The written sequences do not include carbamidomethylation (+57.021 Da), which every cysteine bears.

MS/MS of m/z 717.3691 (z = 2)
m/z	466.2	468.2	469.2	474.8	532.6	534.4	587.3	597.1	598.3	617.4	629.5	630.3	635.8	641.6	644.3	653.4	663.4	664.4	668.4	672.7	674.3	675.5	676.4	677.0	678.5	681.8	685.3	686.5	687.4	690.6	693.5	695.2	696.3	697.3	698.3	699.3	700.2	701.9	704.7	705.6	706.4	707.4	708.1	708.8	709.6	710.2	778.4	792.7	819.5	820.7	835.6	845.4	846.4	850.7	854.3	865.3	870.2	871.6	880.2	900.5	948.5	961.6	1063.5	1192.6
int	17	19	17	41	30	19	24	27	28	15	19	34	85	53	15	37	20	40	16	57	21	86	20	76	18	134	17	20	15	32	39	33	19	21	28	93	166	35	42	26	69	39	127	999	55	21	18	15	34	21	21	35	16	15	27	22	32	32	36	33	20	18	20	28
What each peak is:
y6	706.4
y7	819.5
y10	1192.6
b8	900.5
b5-17	598.3
a5	587.3
parent-18^2	708.8
y6 iso1	707.4
y7 iso1	820.7
Suggested sequence: QLEDELATMQKK
P(correct): 99%
Modified residues: none
Formula: C60H104N16O22S
Monoisotopic mass: 1432.7232 Da
Mass error: +0.3 ppm
Intensity explained: 39%
Taxon: Mus musculus

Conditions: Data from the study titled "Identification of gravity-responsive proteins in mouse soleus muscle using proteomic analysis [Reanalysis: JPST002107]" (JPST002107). Sample origin: Mus musculus. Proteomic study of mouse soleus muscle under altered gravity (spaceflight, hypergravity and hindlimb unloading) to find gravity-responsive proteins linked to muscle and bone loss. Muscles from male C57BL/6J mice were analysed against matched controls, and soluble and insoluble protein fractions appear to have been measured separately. Conditions of this sample: strain: C57BL/6J; material: soleus muscle; treatment: hypergravity. The proteins were cleaved with trypsin. Source instrument: LTQ Orbitrap Elite. Fragment masses are of low resolution, good to about 0.5 m/z.